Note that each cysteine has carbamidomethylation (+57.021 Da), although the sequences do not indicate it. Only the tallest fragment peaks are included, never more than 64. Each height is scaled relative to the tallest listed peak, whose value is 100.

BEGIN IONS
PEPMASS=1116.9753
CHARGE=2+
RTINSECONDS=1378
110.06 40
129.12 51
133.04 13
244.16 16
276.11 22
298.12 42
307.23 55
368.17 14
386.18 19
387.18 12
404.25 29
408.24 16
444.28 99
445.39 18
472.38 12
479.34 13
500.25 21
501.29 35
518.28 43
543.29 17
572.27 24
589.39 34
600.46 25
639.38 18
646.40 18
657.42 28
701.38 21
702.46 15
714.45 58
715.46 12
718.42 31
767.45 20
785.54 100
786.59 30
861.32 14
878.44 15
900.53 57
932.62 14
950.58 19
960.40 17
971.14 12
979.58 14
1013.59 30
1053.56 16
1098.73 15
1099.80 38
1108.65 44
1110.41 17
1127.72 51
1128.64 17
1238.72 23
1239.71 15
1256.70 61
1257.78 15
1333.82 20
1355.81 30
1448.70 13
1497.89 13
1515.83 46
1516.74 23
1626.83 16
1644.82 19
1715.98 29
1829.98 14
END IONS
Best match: CDKNAECVENLDAGGGVHCK (prob. 99%)
Formula: C87H141N29O34S3; Monoisotopic mass: 2231.9358 Da; Error: +0.1 ppm; Matched intensity: 76%; Bond coverage: 17 of 19; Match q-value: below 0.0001; Precursor neutral mass: 2231.936 Da; Residues the ladder does not order: C1-D2, C19-K20
Fragment matches: 307.23 [y2 +CK], 444.28 [y3 +H], 543.29 [y4 +V], 600.46 [y5 +G], 657.42 [y6 +G], 714.45 [y7 +G], 785.54 [y8 +A], 900.53 [y9 +D], 1013.59 [y10 +L], 1127.72 [y11 +N], 1256.70 [y12 +E], 1355.81 [y13 +V], 1515.83 [y14 +C], 1644.82 [y15 +E], 1715.98 [y16 +A], 1829.98 [y17 +N], 979.58 [y18++ +K], 276.11 [b2 +CD], 404.25 [b3 +K], 518.28 [b4 +N], 589.39 [b5 +A], 718.42 [b6 +E], 878.44 [b7 +C], 1333.82 [b11], 1448.70 [b12 +D], 639.38 [y6-H2O], 767.45 [y8-H2O], 1238.72 [y12-H2O], 1626.83 [y15-H2O], 386.18 [b3-H2O], 500.25 [b4-H2O], 501.29 [b4-NH3], 572.27 [b5-NH3], 701.38 [b6-NH3], 861.32 [b7-NH3], 960.40 [b8-NH3], 133.04 [a1], 110.06 [imm(H)], 445.39 [y3 M+1], 715.46 [y7 M+1], 786.59 [y8 M+1], 1128.64 [y11 M+1], 1257.78 [y12 M+1], 1516.74 [y14 M+1]

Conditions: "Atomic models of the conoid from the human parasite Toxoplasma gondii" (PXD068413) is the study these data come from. Taxon: Toxoplasma gondii. The enzyme used for digestion was trypsin. Instrument = Orbitrap Eclipse. Fragment tolerance: 0.5 m/z.